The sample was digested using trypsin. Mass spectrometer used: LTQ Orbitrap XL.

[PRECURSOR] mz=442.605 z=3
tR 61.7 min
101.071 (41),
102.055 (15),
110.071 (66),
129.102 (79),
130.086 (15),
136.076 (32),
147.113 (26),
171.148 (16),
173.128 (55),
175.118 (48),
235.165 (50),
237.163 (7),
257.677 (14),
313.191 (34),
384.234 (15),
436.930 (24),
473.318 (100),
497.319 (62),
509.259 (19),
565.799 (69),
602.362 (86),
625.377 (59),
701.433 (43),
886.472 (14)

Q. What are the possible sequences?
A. {"VRQIQVEGLKR": "almost certain"}

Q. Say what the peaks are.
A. 473.318 y4 | 602.362 y5 | 497.319 b4 | 625.377 b5 | 175.118 y1 | 701.433 y6 | 101.071 immonium Q | 313.191 b5(2+) | 436.930 p-NH3(3+) | 384.234 b3 | 102.055 immonium E | 237.163 y4(2+)

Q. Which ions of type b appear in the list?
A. b3, b4 and b5.